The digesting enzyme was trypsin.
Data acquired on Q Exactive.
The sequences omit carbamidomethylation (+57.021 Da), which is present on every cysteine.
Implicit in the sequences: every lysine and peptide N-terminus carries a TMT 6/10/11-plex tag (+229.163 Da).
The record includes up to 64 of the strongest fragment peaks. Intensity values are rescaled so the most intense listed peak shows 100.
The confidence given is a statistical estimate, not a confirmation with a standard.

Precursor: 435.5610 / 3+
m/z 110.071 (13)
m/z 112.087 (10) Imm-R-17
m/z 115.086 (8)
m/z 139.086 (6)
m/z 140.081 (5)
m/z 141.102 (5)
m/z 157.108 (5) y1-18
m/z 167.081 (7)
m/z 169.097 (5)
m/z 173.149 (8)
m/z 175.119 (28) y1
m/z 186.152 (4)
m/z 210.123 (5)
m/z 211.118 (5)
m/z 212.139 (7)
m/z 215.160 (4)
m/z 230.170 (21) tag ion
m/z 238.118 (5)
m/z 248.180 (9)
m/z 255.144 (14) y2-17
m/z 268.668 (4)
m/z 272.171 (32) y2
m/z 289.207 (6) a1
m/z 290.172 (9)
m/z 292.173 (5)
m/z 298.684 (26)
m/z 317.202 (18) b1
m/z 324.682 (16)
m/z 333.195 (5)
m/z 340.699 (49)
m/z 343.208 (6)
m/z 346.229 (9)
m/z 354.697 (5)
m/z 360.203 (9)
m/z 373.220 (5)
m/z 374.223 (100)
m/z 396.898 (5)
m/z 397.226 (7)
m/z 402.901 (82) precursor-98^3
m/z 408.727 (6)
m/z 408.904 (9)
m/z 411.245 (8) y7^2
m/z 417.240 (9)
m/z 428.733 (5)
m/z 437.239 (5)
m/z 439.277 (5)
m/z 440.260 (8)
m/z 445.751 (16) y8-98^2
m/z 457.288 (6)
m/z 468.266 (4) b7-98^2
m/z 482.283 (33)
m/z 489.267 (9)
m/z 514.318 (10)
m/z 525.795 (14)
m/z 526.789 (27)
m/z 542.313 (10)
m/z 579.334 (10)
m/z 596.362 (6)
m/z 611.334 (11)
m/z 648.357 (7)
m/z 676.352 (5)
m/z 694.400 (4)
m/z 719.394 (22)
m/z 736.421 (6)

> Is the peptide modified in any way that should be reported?
Yes, it is modified: phosphorylation on S2.

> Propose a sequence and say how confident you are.
1. SS(ph)RPAQPPR 95%

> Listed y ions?
y1, y2 and y7.

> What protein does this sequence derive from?
Glycosylated lysosomal membrane protein (GLMP, Q8WWB7), residues 200 to 208.

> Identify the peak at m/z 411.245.
m/z 411.245 is labelled y7^2, which refers to the last 7 residues (RPAQPPR), charge 2+.